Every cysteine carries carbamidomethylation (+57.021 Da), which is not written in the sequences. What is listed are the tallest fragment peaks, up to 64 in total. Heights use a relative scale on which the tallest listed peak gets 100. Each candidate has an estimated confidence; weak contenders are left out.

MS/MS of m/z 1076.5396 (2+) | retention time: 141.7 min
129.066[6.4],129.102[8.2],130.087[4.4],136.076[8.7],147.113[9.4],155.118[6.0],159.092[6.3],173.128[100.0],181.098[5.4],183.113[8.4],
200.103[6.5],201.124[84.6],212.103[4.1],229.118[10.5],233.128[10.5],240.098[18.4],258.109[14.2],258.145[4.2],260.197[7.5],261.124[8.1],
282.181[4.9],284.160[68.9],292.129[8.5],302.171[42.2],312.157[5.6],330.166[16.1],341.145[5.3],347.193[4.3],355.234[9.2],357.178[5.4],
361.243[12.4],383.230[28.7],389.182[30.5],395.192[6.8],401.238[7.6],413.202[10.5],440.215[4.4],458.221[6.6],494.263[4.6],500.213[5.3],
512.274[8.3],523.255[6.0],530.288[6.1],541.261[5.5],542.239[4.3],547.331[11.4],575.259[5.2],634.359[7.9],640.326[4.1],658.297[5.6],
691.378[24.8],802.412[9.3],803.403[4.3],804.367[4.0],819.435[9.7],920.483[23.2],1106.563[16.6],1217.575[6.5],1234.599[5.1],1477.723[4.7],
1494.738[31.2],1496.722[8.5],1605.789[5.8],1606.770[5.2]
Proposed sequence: TVTVEQPYQWTQGSWTLK
Reliability: 99%
Mods: none
Molecular formula: C99H146N24O30
Monoisotopic mass: 2151.0637 Da
Error: +0.5 ppm
Share of listed intensity explained: 81%
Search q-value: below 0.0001
Source protein: Carbamoyl phosphate synthase small chain (carA, B4F2U0)
Neutral mass: 2151.065 Da
Residues whose order the peaks leave open: T1-V2, E5-Q6, P7-Q9, S14-W15
Peak labels: 129.102 is y(1)-H2O | 130.087 is y(1)-NH3 | 136.076 is imm(Y) | 147.113 is y(1) | 159.092 is imm(W) | 173.128 is a(2) | 183.113 is b(2)-H2O | 201.124 is b(2) | 229.118 is int. VE | 233.128 is int. PY-CO | 240.098 is int. EQ-H2O | 258.109 is int. EQ | 260.197 is y(2) | 261.124 is int. PY | 284.160 is b(3)-H2O | 292.129 is int. YQ | 302.171 is b(3) | 312.157 is int. TVE-H2O | 330.166 is int. TVE | 357.178 is int. VEQ | 361.243 is y(3) | 383.230 is b(4)-H2O | 389.182 is int. QPY | 401.238 is b(4) | 458.221 is int. TVEQ | 512.274 is b(5)-H2O | 575.259 is int. PYQW | 634.359 is y(5) | 640.326 is b(6)-H2O | 691.378 is y(6) | 802.412 is y(7)-NH3 | 804.367 is int. PYQWTQ | 819.435 is y(7) | 920.483 is y(8) | 1106.563 is y(9) | 1477.723 is y(12)-NH3 | 1494.738 is y(12)

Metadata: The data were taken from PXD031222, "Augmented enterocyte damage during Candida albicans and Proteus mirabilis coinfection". Species in the dataset: Candida albicans and Proteus mirabilis HI4320. The sample: strain: HI4320; medium: KBM cell culture medium; treatment: none (unconditioned medium); time: 5 h. Peptides were produced with trypsin as the protease. Data were collected on Q Exactive HF.